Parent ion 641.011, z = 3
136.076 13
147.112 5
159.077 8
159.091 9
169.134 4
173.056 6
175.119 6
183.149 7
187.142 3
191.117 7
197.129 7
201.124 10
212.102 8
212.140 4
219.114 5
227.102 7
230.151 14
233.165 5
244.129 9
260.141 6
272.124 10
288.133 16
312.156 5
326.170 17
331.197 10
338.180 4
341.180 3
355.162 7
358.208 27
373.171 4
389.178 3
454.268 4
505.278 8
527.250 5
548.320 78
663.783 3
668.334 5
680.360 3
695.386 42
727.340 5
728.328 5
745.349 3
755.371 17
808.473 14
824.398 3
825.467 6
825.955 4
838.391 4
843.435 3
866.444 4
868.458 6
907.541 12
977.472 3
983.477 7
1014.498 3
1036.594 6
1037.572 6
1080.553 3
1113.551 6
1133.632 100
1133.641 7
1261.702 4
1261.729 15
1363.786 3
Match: DGVTWTKPEVIFPIYR
Certainty: firm
Mods: none
Chemical formula: C92H137N21O24
Calculated monoisotopic mass: 1920.0145 Da
Share of listed intensity explained: 67%
Bonds covered: 12 of 15
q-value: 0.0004
Precursor neutral mass: 1920.011 Da
Order taken from the database: D1-G2, W5-T6, P13-I14
Marked peaks:
136.076 → Y immonium
159.091 → W immonium
173.056 → b2+
175.119 → y1+
201.124 → internal VT
212.140 → internal TK-H2O
227.102 → internal PE
230.151 → internal TK
244.129 → a3+
260.141 → internal TW-CO
272.124 → b3+
288.133 → internal TW
326.170 → internal PEV
338.180 → y2+
355.162 → b4-H2O+
373.171 → b4+
454.268 → y7++
548.320 → y4+
695.386 → y5+
808.473 → y6+
825.467 → y13++
907.541 → y7+
1014.498 → b9+
1036.594 → y8+
1113.551 → b10+
1133.632 → y9+
1261.729 → y10+

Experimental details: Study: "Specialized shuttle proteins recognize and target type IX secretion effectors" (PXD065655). The sample derives from Flavobacterium johnsoniae. Cells cross-linked with DSSO, lysed in DDM, anti-GFP agarose pull-down, short SDS-PAGE stacking, in-gel trypsin digest; nanoLC C18 50 cm, Q Exactive Plus, data-dependent top-10 HCD, label-free quantification. Experimental condition: strain: CJ1827 (streptomycin-resistant derivative of ATCC 17061); material: cell lysate; medium: Casitone Yeast Extract (CYE); extract: anti-GFP co-immunoprecipitation after DSSO cross-linking. The protease used was trypsin. The measurements were made on Q Exactive Plus. Peaks come from MaxQuant's processed lists, in which most multiply charged fragments are given as 1+.